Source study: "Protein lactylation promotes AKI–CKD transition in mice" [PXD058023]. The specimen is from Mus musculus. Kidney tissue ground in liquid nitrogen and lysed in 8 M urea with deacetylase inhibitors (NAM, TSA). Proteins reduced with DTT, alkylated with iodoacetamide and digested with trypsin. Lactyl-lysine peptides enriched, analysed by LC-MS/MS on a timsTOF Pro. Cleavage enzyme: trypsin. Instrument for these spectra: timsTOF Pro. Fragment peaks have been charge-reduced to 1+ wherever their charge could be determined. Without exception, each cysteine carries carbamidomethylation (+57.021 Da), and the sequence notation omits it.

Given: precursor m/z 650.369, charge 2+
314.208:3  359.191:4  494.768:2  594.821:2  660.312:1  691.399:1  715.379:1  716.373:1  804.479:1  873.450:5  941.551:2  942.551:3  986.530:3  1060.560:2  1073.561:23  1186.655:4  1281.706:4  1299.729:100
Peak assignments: 359.191 is y3, 873.450 is y6, 986.530 is y7, 1073.561 is y8, 1186.655 is y9, 314.208 is b3, 804.479 is b6, 941.551 is b7, 1299.729 is prec
Call: LLSLK[hydroxyisobutyryl]YHPDK (confidence 0.85); else something else (confidence 0.15)
PTMs: hydroxyisobutyrylation on K5
Monoisotopic mass: 1298.7234 Da
Cleavages seen: 6 of 9
Protein: Translocation protein SEC63 homolog (Sec63, Q8VHE0)
Residues: 126-135
Stretches of unproven order: K5-Y6, P8-K10